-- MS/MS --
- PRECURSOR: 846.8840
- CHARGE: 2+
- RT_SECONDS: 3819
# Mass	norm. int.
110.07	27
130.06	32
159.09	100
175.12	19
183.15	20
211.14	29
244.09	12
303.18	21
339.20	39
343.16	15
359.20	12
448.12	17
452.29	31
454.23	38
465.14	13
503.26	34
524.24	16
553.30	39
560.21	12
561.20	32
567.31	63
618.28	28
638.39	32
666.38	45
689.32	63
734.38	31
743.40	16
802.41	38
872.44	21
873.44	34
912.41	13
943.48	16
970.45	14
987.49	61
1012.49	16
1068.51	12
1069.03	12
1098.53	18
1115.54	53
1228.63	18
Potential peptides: {"QC[Trioxidation]ANLQNAIADAEQR": 0.85}
Modifications: trioxidation on C2 | Formula: C65H109N23O28S | Calculated monoisotopic mass: 1691.7533 Da | Matched intensity: 41% | Protein: Keratin, type II cytoskeletal 5 (KRT5, P13647) | Taxon: Homo sapiens | Measured neutral mass: 1691.753 Da
Labelled peaks:
y(1) 175.12
y(2) 303.18
b(4)-17 448.12
b(4) 465.14
y(4) 503.26
b(5)-18 560.21
b(5)-17 561.20
y(5) 618.28
y(6) 689.32
y(7) 802.41
y(8) 873.44
y(9)-17 970.45
y(9) 987.49
y(10)-17 1098.53
y(10) 1115.54
y(11) 1228.63

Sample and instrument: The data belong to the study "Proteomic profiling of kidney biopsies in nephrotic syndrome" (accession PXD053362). The sample analysed here came from Homo sapiens. Experimental condition: material: laser-microdissected kidney biopsy tissue (FFPE); clinical group: idiopathic nephrotic syndrome. Digestion was done with trypsin. Spectra were acquired by HCD fragmentation; the instrument was Orbitrap Exploris 480.